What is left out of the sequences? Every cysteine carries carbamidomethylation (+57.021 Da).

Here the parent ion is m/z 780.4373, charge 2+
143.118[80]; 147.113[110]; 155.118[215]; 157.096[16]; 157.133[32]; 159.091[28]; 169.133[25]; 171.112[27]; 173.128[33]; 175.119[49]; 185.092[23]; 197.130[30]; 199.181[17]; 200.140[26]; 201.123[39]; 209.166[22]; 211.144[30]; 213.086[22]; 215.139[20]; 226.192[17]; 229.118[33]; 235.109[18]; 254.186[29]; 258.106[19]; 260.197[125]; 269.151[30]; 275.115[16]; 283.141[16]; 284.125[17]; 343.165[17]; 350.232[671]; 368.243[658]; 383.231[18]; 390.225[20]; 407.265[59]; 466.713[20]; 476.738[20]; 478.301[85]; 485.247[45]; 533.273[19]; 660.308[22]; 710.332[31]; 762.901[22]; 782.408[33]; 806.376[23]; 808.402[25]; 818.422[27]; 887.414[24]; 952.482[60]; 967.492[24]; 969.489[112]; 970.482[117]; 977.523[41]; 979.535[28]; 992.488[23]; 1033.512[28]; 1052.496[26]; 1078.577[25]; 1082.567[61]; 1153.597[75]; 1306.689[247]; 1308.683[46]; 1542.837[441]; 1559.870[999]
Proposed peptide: [Delta:H(2)C(2)]-KVESLQEEIAFLK
Conf.: probable, 90%
Modifications: an acetaldehyde adduct on the N-terminus; Theoretical neutral mass: 1558.8607 Da; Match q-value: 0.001; Protein: Vimentin (VIM, P08670); Residues: 223-235
Marked peaks: y1 at 147.113, b1 at 155.118, a2 at 226.192, b2 at 254.186, y2 at 260.197, b3 at 383.231, y3 at 407.265, b8-NH3(2+) at 476.738, y4 at 478.301, b8(2+) at 485.247, b9-NH3(2+) at 533.273, b8 at 969.489, y8 at 977.523, b9 at 1082.567, b10 at 1153.597, y11 at 1306.689, parent at 1559.870

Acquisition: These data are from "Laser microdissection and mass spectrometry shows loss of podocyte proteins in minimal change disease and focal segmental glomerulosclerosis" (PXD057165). Sample: Homo sapiens. The sample: material: kidney glomeruli (laser-microdissected, FFPE biopsy); clinical group: membranous nephropathy. Protease for the digest: trypsin. The mass spectrometer was Q Exactive.